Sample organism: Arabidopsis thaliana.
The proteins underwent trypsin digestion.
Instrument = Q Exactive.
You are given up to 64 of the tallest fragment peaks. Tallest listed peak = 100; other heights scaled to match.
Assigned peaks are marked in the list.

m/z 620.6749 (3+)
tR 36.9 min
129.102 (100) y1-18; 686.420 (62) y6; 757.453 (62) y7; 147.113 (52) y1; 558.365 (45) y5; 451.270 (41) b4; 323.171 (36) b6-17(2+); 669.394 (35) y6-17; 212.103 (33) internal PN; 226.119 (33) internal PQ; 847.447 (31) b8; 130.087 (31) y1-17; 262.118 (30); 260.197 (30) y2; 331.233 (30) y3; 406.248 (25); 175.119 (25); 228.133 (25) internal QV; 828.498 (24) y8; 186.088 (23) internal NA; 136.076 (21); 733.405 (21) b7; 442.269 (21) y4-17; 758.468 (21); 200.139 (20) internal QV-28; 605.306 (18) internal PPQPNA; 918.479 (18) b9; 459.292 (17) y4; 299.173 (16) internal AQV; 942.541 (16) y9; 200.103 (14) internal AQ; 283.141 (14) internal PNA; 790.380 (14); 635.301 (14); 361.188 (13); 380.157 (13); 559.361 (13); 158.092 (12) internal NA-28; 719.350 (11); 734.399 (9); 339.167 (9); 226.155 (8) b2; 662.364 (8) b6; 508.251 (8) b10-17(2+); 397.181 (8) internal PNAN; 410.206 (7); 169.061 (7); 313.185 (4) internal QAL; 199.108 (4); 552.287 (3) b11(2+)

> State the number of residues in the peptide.
The peptide has 18 residues.

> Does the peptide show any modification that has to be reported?
No, none to report.

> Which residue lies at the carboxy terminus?
K, lysine.

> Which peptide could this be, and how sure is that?
1. KPPQPNANANAAQVQALK (very strong)